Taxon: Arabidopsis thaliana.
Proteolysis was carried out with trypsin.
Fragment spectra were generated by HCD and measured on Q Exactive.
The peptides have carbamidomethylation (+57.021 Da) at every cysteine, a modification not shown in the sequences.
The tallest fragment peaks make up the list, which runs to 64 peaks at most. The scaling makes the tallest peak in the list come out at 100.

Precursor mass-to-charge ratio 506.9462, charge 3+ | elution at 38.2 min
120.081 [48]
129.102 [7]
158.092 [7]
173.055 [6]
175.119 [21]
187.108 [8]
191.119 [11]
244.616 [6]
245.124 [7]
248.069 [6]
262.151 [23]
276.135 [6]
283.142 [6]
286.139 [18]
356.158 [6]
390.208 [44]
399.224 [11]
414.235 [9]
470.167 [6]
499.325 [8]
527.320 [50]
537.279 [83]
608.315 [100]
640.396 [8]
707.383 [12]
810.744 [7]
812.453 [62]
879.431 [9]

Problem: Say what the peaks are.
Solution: 175.119 y1+, 262.151 y2+, 390.208 y3+, 537.279 y4+, 608.315 y5+, 707.383 y6+, 879.431 y8+, 414.235 b4+, 527.320 b5+, 812.453 b8+, 158.092 y1-NH3+, 245.124 y2-NH3+, 283.142 b3-H2O+, 499.325 a5+, 173.055 int GD, 276.135 int FQ, 286.139 int GDL, 399.224 int GDLL, 120.081 imm F

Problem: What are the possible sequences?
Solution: KGDLLLGDVAFQSR
Match confidence: 99%

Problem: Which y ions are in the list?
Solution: y1, y2, y3, y4, y5, y6 and y8.

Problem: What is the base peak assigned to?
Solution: Identity of m/z 608.315: y5+ - the last 5 residues (AFQSR), charge 1+.